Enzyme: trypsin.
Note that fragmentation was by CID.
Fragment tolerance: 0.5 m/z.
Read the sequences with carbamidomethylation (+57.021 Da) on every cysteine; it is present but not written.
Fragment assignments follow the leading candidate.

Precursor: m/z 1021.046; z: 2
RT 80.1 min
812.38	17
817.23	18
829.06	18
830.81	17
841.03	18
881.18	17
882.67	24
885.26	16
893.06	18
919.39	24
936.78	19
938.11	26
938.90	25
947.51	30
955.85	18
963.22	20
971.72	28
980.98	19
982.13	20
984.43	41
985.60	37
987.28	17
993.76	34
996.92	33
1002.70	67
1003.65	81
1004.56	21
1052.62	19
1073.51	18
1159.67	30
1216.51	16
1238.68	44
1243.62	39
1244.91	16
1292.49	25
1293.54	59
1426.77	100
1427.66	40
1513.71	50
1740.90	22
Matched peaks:
mz,ion
1159.67,y11
1216.51,y12 +G
1426.77,y14 +PL
1513.71,y15 +S
1740.90,b17
1427.66,y14 iso1
Best match: GLDEISPLGPGYILDVTPGK [90%]
Modified residues: none | Theoretical neutral mass: 2040.0779 Da | Bond coverage: 5 of 19 | Residues whose order the peaks leave open: G1-I5, P7-L8, P10-T17, P18-K20